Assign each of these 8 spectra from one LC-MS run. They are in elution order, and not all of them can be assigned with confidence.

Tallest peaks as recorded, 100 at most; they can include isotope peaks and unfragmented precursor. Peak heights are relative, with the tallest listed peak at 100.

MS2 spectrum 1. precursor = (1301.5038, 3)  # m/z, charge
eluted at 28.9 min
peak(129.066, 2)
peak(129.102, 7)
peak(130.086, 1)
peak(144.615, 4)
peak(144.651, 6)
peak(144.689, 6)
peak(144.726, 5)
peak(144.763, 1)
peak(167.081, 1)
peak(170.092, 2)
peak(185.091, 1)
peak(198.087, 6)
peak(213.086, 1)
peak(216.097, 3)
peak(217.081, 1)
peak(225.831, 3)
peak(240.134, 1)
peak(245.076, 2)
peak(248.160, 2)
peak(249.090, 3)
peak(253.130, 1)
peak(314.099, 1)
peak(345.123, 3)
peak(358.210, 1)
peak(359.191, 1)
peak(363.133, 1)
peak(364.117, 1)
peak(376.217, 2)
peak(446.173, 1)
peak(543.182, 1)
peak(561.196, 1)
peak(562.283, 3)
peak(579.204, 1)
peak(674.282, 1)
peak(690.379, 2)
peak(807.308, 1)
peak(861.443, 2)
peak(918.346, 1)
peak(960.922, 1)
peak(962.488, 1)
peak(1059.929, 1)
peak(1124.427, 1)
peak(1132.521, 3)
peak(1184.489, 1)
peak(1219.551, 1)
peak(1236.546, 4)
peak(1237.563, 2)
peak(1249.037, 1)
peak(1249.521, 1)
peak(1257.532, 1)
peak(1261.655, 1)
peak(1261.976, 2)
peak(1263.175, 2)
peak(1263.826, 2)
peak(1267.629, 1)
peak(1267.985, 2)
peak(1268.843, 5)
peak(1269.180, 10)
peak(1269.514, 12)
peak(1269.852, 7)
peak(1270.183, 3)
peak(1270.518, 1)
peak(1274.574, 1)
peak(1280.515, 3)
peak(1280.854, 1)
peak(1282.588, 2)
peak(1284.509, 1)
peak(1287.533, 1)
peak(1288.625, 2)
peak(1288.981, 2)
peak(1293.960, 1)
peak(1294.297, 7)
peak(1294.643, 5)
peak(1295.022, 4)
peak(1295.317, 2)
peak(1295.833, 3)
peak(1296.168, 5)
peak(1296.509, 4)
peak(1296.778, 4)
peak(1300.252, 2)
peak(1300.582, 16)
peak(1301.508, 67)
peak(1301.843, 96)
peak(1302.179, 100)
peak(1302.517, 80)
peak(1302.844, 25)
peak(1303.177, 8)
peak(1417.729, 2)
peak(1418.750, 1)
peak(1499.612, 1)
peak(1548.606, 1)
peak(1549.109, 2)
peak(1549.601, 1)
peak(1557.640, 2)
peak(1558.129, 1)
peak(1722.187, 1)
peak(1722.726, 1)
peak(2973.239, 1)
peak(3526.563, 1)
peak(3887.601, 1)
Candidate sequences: {"GGTM(ox)TDLDEQEDESMETTGKDEDENS(ph)TGNKGEQTK": 0.95}
Error: -6.5 ppm; Bonds covered: 12 of 34; Precursor neutral mass: 3901.490 Da
Fragment annotation:
- y1-H2O+, 129.102
- y1-NH3+, 130.086
- b3-H2O+, 198.087
- b3+, 216.097
- y2+, 248.160
- y4++, 253.130
- b4-H2O+, 345.123
- y3-H2O+, 358.210
- y3-NH3+, 359.191
- b4+, 363.133
- int M(ox)TD, 364.117
- y3+, 376.217
- b5-H2O+, 446.173
- b6-H2O+, 561.196
- y5+, 562.283
- b6+, 579.204
- b7-H2O+, 674.282
- y6+, 690.379
- b8+, 807.308
- y8+, 861.443
- b9-H2O+, 918.346
- y9+, 962.488
- y19++, 1059.929
- y22-H3PO4++, 1184.489
- y23-H3PO4++, 1249.037
- parent-H3PO4+++, 1268.843
- parent-H3PO4+++ 13C, 1269.180
- parent-H3PO4+++ 13C2, 1269.514
- parent-H3PO4+++ 13C3, 1269.852
- y12-H3PO4+, 1274.574
- parent-NH3+++, 1295.833
- parent-NH3+++ 13C, 1296.168
- parent-NH3+++ 13C2, 1296.509
- parent+++, 1301.508
- parent+++ 13C, 1301.843
- parent+++ 13C2, 1302.179
- parent+++ 13C3, 1302.517
- y27-H3PO4++, 1499.612
- y27++, 1548.606
- y27++ 13C, 1549.109
- y27++ 13C2, 1549.601

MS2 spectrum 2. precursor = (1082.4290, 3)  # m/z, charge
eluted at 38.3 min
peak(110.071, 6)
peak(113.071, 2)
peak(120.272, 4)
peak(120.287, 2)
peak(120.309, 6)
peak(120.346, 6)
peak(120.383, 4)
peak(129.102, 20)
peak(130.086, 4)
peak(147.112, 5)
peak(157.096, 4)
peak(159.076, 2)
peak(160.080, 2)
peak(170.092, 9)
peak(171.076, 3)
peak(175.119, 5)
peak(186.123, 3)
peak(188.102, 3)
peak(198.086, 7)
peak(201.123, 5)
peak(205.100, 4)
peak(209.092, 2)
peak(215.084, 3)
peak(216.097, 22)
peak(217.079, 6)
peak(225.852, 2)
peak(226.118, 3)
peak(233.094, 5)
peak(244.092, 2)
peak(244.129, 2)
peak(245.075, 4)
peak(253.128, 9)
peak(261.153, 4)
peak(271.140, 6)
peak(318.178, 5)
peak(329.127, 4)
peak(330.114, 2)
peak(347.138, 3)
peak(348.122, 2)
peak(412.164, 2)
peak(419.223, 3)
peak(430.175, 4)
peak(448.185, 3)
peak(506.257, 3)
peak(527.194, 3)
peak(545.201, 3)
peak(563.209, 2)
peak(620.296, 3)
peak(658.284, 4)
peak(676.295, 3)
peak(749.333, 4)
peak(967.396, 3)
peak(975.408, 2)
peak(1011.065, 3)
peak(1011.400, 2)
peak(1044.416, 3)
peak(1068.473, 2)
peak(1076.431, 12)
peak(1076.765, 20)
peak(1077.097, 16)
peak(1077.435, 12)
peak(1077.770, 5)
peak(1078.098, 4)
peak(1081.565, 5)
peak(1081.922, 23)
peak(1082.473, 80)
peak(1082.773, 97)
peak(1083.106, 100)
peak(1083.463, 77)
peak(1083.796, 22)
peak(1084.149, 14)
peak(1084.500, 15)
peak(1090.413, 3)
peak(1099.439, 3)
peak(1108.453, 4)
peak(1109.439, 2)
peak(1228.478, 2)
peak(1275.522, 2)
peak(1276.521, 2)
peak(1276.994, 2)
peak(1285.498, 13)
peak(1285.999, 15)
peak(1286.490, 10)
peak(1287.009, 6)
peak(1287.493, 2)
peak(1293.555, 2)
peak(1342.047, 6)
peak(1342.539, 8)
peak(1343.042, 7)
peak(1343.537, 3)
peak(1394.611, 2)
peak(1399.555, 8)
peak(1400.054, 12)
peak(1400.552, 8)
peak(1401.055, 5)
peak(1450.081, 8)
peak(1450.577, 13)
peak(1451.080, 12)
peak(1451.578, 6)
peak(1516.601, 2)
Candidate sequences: {"GGTMTDLDEQEDE(-h2o)SMETTGKDEDENSTGNK": 0.35, "GGTMTDLDEQED(-h2o)ESMETTGKDEDENSTGNK": 0.20, "GGTMTDLDEQEDES(-h2o)METTGKDEDENSTGNK": 0.10, "GGTMTDLDEQE(-h2o)DESMETTGKDEDENSTGNK": 0.10}
Precursor neutral mass: 3244.265 Da
Fragment annotation, assuming the first:
- y1-H2O+, 129.102
- y1-NH3+, 130.086
- y1+, 147.112
- int GT, 159.076
- int GK, 186.123
- a3+, 188.102
- b3-H2O+, 198.086
- int TM-CO, 205.100
- int TM-H2O, 215.084
- b3+, 216.097
- int TM, 233.094
- int EN, 244.092
- y2-NH3+, 244.129
- int DE, 245.075
- y2+, 261.153
- y3+, 318.178
- b4-H2O+, 329.127
- b4+, 347.138
- int MTD, 348.122
- y4+, 419.223
- b5-H2O+, 430.175
- b5+, 448.185
- y5+, 506.257
- b6-H2O+, 545.201
- b6+, 563.209
- y6+, 620.296
- b7-H2O+, 658.284
- b7+, 676.295
- y7+, 749.333
- y9-H2O+, 975.408
- y28+++, 1044.416
- parent-H2O+++, 1076.431
- parent-H2O+++ 13C, 1076.765
- parent-H2O+++ 13C2, 1077.097
- parent-H2O+++ 13C3, 1077.435
- y10-H2O+, 1090.413
- y20++, 1099.439
- y10+, 1108.453
- y12-H2O+, 1275.522
- y12-NH3+, 1276.521
- y23-NH3++, 1276.994
- y23++, 1285.498
- y23++ 13C, 1285.999
- y23++ 13C2, 1286.490
- y12+, 1293.555
- y24++, 1342.047
- y24++ 13C, 1342.539
- y24++ 13C2, 1343.042
- y24++ 13C3, 1343.537
- y13+, 1394.611
- y25++, 1399.555
- y25++ 13C, 1400.054
- y25++ 13C2, 1400.552
- y25++ 13C3, 1401.055
- y26++, 1450.081
- y26++ 13C, 1450.577
- y26++ 13C2, 1451.080
- y26++ 13C3, 1451.578

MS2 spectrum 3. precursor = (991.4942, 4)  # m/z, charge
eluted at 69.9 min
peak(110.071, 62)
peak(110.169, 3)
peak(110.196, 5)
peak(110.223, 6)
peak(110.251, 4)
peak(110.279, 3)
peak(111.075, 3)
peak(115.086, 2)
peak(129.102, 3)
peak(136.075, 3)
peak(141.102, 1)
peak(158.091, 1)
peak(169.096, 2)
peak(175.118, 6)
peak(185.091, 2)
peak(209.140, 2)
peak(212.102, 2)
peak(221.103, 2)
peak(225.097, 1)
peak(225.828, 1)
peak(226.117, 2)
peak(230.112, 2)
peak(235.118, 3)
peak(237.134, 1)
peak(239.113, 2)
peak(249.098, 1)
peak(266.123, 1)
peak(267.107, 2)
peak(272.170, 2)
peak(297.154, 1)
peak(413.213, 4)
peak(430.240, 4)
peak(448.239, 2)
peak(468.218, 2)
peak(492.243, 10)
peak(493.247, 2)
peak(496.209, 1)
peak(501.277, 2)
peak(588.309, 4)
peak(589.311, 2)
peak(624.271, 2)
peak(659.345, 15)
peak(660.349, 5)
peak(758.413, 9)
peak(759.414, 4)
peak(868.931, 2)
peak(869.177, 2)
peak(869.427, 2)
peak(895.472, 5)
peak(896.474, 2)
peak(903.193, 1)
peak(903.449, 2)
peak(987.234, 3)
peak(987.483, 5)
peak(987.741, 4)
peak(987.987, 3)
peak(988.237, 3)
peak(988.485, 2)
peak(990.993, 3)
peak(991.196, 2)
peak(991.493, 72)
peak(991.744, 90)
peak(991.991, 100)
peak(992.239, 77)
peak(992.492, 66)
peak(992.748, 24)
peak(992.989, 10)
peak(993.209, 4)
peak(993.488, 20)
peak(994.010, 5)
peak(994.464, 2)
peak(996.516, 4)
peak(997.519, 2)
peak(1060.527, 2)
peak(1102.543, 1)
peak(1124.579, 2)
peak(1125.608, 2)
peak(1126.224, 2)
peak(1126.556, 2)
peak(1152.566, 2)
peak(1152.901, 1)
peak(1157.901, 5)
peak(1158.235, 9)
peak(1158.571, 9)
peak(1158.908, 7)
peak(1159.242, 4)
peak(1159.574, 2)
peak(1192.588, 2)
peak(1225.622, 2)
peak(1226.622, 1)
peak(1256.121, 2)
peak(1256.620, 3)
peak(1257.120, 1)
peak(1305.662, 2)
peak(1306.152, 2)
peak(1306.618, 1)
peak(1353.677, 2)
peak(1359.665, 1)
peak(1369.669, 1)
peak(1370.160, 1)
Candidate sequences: {"LIEHPSSSHQ(-nh3)M(ox)LSEIRPQAIEQVQTQTHVASAPASR": 0.15, "LIEHPSSSHQM(ox)LSEIRPQ(-nh3)AIEQVQTQTHVASAPASR": 0.15, "LIEHPSSSHQM(ox)LSEIRPQAIEQ(-nh3)VQTQTHVASAPASR": 0.05}
Precursor neutral mass: 3961.948 Da
Fragment annotation, assuming the first:
- Imm-H, 110.071
- int AP-CO, 141.102
- y1-NH3+, 158.091
- int AP, 169.096
- y1+, 175.118
- int PS, 185.091
- int HV-CO, 209.140
- int QT-H2O, 212.102
- int HQ(-nh3)-CO, 221.103
- int SH, 225.097
- int PQ, 226.117
- int QT, 230.112
- int HP, 235.118
- int HV, 237.134
- int TH, 239.113
- int HQ(-nh3), 249.098
- int EH, 267.107
- int PQA, 297.154
- y4-NH3+, 413.213
- y4+, 430.240
- y9++, 448.239
- int TQTH, 468.218
- y5+, 501.277
- y6+, 588.309
- y6+ 13C, 589.311
- y7+, 659.345
- y7+ 13C, 660.349
- y8+, 758.413
- y8+ 13C, 759.414
- y9+, 895.472
- y9+ 13C, 896.474
- y17-NH3++, 903.449
- parent-NH3++++, 987.234
- parent-NH3++++ 13C, 987.483
- parent-NH3++++ 13C2, 987.741
- parent-NH3++++ 13C3, 987.987
- parent++++, 991.493
- parent++++ 13C, 991.744
- parent++++ 13C2, 991.991
- parent++++ 13C3, 992.239
- y10+, 996.516
- y10+ 13C, 997.519
- y11+, 1124.579
- y12+, 1225.622
- y12+ 13C, 1226.622
- b22++, 1256.121
- b22++ 13C, 1256.620
- b22++ 13C2, 1257.120
- b23++, 1305.662
- b23++ 13C, 1306.152
- y13+, 1353.677
- b24++, 1369.669
- b24++ 13C, 1370.160

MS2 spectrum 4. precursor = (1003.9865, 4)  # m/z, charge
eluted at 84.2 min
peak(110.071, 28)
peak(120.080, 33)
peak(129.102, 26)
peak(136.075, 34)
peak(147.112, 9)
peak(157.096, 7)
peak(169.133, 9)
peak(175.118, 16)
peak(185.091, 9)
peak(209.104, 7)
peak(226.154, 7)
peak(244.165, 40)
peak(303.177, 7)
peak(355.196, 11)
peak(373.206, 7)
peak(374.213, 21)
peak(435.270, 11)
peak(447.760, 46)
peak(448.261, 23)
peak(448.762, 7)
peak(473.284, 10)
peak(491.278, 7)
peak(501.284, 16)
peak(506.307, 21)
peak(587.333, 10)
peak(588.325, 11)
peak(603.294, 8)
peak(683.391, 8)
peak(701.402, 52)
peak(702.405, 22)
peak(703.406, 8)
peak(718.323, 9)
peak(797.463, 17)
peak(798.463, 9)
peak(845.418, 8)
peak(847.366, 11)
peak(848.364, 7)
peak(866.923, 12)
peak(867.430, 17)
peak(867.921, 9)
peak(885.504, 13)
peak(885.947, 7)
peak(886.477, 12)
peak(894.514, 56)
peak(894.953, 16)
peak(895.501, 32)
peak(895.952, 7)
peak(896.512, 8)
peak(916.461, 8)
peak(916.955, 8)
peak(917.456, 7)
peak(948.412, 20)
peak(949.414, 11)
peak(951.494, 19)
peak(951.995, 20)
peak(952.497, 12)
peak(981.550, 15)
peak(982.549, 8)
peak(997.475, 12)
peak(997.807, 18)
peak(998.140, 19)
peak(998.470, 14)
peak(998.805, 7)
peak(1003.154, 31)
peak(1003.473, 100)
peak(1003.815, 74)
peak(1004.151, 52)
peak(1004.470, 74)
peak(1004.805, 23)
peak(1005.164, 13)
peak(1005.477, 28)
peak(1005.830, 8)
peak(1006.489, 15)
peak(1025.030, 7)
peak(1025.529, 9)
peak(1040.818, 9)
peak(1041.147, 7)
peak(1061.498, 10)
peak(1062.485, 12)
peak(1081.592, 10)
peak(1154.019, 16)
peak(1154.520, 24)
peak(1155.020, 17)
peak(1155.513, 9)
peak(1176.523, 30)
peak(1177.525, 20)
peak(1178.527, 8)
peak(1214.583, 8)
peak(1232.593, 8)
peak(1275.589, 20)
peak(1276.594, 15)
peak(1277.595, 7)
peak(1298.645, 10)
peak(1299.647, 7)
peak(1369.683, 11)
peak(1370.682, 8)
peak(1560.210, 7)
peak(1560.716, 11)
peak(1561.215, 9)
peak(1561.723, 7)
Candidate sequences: {"ALIHAPPQRPQDDYSVLFEDTSYAD(-h2o)GYSPPLNVAQR": 0.75}
Precursor neutral mass: 4011.917 Da
Fragment annotation:
- Imm-H, 110.071
- Imm-F, 120.080
- Imm-Y, 136.075
- int SP-CO, 157.096
- y1+, 175.118
- int SP, 185.091
- int HA, 209.104
- y2+, 303.177
- y3+, 374.213
- b4+, 435.270
- y8++, 447.760
- y8++ 13C, 448.261
- y8++ 13C2, 448.762
- y4+, 473.284
- y9++, 491.278
- b5+, 506.307
- y7+, 797.463
- y7+ 13C, 798.463
- b15++, 845.418
- b16-H2O++, 885.947
- y8+, 894.514
- b16++, 894.953
- b17++, 951.494
- b17++ 13C, 951.995
- b17++ 13C2, 952.497
- y9+, 981.550
- y9+ 13C, 982.549
- b18++, 1025.030
- b18++ 13C, 1025.529
- y28+++, 1062.485
- b22-NH3++, 1232.593
- y12+, 1298.645
- y12+ 13C, 1299.647
- y13+, 1369.683
- y13+ 13C, 1370.682
- b28++, 1560.210
- b28++ 13C, 1560.716
- b28++ 13C2, 1561.215
- b28++ 13C3, 1561.723

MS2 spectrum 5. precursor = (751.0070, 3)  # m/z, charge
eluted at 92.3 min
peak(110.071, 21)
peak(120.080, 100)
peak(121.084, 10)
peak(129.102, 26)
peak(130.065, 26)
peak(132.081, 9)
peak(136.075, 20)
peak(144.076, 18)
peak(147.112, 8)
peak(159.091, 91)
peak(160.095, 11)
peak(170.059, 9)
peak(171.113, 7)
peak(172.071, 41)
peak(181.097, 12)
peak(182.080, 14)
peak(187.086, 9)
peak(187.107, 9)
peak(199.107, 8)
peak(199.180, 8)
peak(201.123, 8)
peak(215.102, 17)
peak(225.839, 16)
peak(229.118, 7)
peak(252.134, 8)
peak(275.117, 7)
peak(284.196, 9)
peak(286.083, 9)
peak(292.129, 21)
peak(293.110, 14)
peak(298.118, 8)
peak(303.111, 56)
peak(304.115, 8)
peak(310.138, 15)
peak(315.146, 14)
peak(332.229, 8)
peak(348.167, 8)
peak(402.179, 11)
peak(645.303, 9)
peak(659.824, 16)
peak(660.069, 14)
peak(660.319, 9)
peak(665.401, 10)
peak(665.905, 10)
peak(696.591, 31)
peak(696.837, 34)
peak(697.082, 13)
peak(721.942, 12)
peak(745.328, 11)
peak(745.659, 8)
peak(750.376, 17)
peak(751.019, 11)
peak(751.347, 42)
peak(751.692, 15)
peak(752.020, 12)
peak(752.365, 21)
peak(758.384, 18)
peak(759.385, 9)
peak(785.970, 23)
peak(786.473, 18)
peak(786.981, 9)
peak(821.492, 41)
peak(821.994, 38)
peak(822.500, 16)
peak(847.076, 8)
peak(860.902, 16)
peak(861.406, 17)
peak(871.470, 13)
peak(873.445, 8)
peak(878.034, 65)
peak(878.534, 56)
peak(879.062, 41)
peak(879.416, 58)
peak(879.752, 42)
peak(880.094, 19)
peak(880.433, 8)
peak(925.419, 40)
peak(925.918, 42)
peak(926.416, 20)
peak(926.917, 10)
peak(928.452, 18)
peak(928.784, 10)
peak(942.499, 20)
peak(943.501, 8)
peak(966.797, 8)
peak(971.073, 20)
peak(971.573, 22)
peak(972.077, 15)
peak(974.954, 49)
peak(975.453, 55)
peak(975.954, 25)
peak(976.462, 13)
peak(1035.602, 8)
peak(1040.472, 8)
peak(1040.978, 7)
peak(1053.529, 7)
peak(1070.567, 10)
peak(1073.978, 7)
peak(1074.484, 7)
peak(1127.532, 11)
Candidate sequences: {"NGMVEDWDSFQAILD(-h2o)HTYK": 0.45, "NGMVEDWDSFQAILDHT(-h2o)YK": 0.40}
Precursor neutral mass: 2249.999 Da
Fragment annotation, assuming the first:
- Imm-H, 110.071
- Imm-F, 120.080
- Imm-F 13C, 121.084
- y1-H2O+, 129.102
- Imm-Y, 136.075
- a2+, 144.076
- y1+, 147.112
- Imm-W, 159.091
- Imm-W 13C, 160.095
- b2+, 172.071
- int VE-CO, 201.123
- int VE, 229.118
- a3+, 275.117
- b3-NH3+, 286.083
- b3+, 303.111
- b3+ 13C, 304.115
- int LD(-h2o)H, 348.167
- b4+, 402.179
- y5+, 645.303
- parent-NH3+++, 745.328
- parent-NH3+++ 13C, 745.659
- y6+, 758.384
- y6+ 13C, 759.385
- y14++, 860.902
- y14++ 13C, 861.406
- y7+, 871.470
- y15++, 925.419
- y15++ 13C, 925.918
- y15++ 13C2, 926.416
- y15++ 13C3, 926.917
- y8+, 942.499
- y8+ 13C, 943.501
- y16++, 974.954
- y16++ 13C, 975.453
- y16++ 13C2, 975.954
- y16++ 13C3, 976.462
- y17++, 1040.472
- y17++ 13C, 1040.978
- y9-NH3+, 1053.529
- y9+, 1070.567

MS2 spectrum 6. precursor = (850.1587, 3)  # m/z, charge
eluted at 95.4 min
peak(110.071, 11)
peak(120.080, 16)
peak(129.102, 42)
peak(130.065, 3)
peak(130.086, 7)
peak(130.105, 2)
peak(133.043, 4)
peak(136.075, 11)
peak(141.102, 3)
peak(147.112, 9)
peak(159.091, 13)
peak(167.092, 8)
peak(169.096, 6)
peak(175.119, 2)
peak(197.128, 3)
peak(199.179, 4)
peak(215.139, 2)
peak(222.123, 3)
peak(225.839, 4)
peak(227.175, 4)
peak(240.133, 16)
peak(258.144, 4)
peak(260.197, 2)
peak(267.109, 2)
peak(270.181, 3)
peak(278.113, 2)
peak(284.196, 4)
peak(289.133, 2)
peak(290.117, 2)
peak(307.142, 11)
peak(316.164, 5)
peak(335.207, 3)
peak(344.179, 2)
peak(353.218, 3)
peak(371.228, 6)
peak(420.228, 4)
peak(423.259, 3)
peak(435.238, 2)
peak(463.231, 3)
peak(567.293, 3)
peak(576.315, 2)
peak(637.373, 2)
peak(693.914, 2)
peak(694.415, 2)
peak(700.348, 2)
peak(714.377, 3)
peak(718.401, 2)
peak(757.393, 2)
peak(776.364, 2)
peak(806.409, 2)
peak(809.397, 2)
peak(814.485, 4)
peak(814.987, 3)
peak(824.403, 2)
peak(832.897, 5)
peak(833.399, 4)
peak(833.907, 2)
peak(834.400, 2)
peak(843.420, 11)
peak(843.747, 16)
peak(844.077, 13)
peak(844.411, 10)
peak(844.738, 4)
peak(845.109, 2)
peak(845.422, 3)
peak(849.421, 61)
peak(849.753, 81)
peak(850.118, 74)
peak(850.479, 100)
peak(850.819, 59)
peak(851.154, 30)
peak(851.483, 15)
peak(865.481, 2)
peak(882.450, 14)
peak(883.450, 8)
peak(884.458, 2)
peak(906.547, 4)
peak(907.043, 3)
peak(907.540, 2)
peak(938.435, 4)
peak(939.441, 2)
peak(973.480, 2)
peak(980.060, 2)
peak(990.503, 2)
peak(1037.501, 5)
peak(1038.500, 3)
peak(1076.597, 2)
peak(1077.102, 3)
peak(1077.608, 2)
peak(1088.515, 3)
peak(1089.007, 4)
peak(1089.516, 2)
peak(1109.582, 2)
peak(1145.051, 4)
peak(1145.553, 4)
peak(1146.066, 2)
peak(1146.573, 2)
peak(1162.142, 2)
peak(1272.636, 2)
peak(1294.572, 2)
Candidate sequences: {"LLGIH(cam)TQTRPVIIQALWQYIK": 0.85}
Error: -5.8 ppm; Bonds covered: 10 of 20; Precursor neutral mass: 2547.454 Da
Fragment annotation:
- Imm-H, 110.071
- y1-H2O+, 129.102
- y1-NH3+, 130.086
- y1-H2O+ 13C, 130.105
- Imm-Y, 136.075
- y1+, 147.112
- Imm-W, 159.091
- a2+, 199.179
- b2+, 227.175
- y2+, 260.197
- b3+, 284.196
- y3+, 423.259
- b11++, 637.373
- b12++, 693.914
- b12++ 13C, 694.415
- b14++, 814.485
- b14++ 13C, 814.987
- b16++, 906.547
- b16++ 13C, 907.043
- b16++ 13C2, 907.540
- y17++, 1076.597
- y17++ 13C, 1077.102
- y17++ 13C2, 1077.608

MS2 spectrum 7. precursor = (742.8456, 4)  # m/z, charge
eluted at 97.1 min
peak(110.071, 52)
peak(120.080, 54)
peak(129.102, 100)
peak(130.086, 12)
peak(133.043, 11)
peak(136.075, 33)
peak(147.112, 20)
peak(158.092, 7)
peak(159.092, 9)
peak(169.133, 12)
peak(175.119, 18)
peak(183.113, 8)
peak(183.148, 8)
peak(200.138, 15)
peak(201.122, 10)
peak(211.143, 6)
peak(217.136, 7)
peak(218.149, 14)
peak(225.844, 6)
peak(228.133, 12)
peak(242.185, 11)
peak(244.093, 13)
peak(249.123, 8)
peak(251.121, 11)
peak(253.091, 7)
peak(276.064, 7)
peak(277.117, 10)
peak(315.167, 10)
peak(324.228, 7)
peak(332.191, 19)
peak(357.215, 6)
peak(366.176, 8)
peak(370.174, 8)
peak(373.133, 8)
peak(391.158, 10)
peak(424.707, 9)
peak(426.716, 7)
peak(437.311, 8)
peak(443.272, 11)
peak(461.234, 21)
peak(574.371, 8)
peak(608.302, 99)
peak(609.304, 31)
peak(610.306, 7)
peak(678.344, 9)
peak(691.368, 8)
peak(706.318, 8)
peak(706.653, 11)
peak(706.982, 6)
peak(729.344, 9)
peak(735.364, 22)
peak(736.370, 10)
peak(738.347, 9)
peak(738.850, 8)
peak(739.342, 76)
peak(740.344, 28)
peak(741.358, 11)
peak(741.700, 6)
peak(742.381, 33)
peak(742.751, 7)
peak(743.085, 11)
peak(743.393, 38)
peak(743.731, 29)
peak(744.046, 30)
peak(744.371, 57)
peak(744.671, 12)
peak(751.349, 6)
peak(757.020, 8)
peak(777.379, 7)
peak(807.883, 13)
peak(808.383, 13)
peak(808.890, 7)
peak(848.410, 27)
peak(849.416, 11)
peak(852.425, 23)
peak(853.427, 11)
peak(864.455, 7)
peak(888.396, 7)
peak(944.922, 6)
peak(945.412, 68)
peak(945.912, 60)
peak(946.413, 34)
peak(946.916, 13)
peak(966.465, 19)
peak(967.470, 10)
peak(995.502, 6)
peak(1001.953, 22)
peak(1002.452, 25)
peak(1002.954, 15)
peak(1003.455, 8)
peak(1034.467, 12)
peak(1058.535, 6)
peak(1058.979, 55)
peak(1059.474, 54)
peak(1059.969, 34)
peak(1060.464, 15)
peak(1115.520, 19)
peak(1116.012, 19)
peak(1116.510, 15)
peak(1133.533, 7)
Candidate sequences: {"LKN(deam)QEYETLDHLEC(cam)DLNLMFENAK": 0.90}
Error: -3.3 ppm; Bonds covered: 13 of 23; Precursor neutral mass: 2967.353 Da
Fragment annotation:
- Imm-H, 110.071
- Imm-F, 120.080
- y1-H2O+, 129.102
- y1-NH3+, 130.086
- Imm-C(cam), 133.043
- Imm-Y, 136.075
- y1+, 147.112
- y2-H2O+, 200.138
- y2-NH3+, 201.122
- y2+, 218.149
- int LN, 228.133
- b2+, 242.185
- int N(deam)Q, 244.093
- int FE-CO, 249.123
- int DH, 253.091
- int C(cam)D, 276.064
- int FE, 277.117
- y3-NH3+, 315.167
- y3+, 332.191
- b3+, 357.215
- int LDH, 366.176
- y6++, 370.174
- int N(deam)QE, 373.133
- int FEN, 391.158
- y7++, 426.716
- y4+, 461.234
- y5+, 608.302
- y5+ 13C, 609.304
- y5+ 13C2, 610.306
- b17+++, 706.318
- b17+++ 13C, 706.653
- b17+++ 13C2, 706.982
- parent-H2O++++, 738.347
- y6+, 739.342
- y6+ 13C, 740.344
- b6+, 777.379
- b13++, 807.883
- b13++ 13C, 808.383
- b13++ 13C2, 808.890
- y7+, 852.425
- y7+ 13C, 853.427
- b15++, 945.412
- b15++ 13C, 945.912
- b15++ 13C2, 946.413
- b15++ 13C3, 946.916
- y8+, 966.465
- y8+ 13C, 967.470
- b16++, 1001.953
- b16++ 13C, 1002.452
- b16++ 13C2, 1002.954
- b16++ 13C3, 1003.455
- b17++, 1058.979
- b17++ 13C, 1059.474
- b17++ 13C2, 1059.969
- b17++ 13C3, 1060.464
- b18++, 1115.520
- b18++ 13C, 1116.012
- b18++ 13C2, 1116.510

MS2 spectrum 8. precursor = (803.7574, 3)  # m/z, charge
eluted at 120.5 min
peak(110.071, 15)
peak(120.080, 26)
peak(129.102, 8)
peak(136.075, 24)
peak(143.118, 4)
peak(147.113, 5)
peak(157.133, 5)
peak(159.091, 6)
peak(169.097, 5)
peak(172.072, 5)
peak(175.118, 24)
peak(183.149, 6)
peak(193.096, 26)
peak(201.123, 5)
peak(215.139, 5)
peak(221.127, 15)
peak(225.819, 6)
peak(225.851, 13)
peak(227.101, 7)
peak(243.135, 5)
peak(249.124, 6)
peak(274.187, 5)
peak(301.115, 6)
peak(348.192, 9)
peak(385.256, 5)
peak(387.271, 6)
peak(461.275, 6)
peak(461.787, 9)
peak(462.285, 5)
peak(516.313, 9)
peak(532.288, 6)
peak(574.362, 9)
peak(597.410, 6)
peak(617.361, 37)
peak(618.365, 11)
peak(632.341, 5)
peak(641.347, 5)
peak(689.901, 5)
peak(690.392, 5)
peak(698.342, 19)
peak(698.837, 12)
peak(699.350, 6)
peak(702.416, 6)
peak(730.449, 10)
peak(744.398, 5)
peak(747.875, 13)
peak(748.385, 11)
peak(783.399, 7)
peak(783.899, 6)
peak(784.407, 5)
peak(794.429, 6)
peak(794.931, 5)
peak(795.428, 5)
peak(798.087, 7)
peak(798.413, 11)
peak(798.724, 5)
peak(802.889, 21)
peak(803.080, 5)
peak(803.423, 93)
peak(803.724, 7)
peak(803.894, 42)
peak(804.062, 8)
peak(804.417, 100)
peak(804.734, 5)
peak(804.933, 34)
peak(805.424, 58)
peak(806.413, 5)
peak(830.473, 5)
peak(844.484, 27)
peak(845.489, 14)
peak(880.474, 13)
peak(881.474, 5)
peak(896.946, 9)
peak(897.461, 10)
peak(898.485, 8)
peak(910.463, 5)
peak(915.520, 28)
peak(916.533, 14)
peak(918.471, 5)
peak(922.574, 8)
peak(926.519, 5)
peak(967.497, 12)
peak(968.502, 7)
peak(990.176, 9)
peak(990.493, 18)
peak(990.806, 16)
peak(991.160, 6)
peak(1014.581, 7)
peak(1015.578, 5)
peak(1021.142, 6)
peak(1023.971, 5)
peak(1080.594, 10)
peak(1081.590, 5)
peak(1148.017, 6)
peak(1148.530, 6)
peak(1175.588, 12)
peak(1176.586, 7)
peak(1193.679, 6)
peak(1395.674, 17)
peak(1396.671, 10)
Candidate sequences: {"LAYLLQQTDE(cam)YVANLTELVR": 0.40, "LAYLLQQTD(cam)EYVANLTELVR": 0.30}
Precursor neutral mass: 2408.250 Da
Fragment annotation, assuming the first:
- Imm-Y, 136.075
- a2+, 157.133
- y1+, 175.118
- y2+, 274.187
- b3+, 348.192
- y3+, 387.271
- b4+, 461.275
- y4+, 516.313
- b5+, 574.362
- y5+, 617.361
- y5+ 13C, 618.365
- b6+, 702.416
- y6+, 730.449
- parent-NH3+++, 798.087
- b7+, 830.473
- y7+, 844.484
- y7+ 13C, 845.489
- y8+, 915.520
- y9+, 1014.581
- y9+ 13C, 1015.578
- b11+, 1395.674
- b11+ 13C, 1396.671

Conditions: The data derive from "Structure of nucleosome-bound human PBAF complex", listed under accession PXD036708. The analysed material came from Homo sapiens. Sample conditions: strain: Expi293F; material: purified recombinant PBAF complex bound to acetylated nucleosome; treatment: DSS cross-linking with ADP-BeF3. Proteins were digested with trypsin. Which instrument and fragmentation? Q Exactive and HCD.